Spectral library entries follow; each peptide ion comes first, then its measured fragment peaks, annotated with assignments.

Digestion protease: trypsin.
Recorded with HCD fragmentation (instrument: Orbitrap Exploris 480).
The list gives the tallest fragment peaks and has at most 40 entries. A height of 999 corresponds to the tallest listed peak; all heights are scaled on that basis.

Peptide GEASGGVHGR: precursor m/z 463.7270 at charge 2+
102.056 69 Imm-E
129.102 639
141.066 214
159.076 418 a(2)
175.119 234 y(1)
187.071 733 b(2)
201.126 82
225.100 86
230.152 83
232.142 174 y(2)
242.116 167
242.189 105
258.111 175 b(3)
291.661 102 y(6)^2
318.150 89
335.175 351 y(7)^2
341.184 124
369.199 285 y(3)
370.695 502 y(8)^2
400.255 364
407.256 166
407.752 73
426.213 80 y(9)-H2O^2
428.222 70
442.277 425
445.254 68
446.225 154
454.726 102 precursor-H2O^2
455.234 68
468.273 80 y(4)
485.303 72
525.287 255 y(5)
557.312 117
582.312 746 y(6)
669.343 999 y(7)
669.469 70
685.397 446
699.314 84
702.378 80
740.381 782 y(8)
How sure: 0.99

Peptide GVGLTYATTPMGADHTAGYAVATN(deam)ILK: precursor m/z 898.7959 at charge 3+
129.103 420 a(2)
136.077 107 Imm-Y
143.119 173
147.114 106 y(1)
157.098 194 b(2)
214.120 566 b(3)
237.125 133
260.198 156 y(2)
272.162 164 GLT internal
299.209 402 a(4)
315.169 90
327.206 127 b(4)
373.282 115 y(3)
400.258 153 a(5)
410.242 125 b(5)-H2O
419.197 90
428.254 175 b(5)
472.188 121 PMGAD internal
573.315 111 b(6)-H2O
589.367 97 y(5)
660.402 145 y(6)
802.419 91
892.794 86 precursor-H2O^3
906.957 118 y(18)-H2O^2
915.484 101
915.965 999 y(18)^2
966.488 340 y(19)^2
1017.015 532 y(20)^2
1043.525 152 y(21)-H2O^2
1050.596 140 y(10)
1052.537 677 y(21)^2
1054.007 110
1121.628 162 y(11)
1125.556 123 y(22)-NH3^2
1134.069 513 y(22)^2
1175.577 92 y(23)-H2O^2
1184.587 552 y(23)^2
1222.687 125 y(12)
1359.743 103 y(13)
1830.931 128 y(18)
How sure: 0.95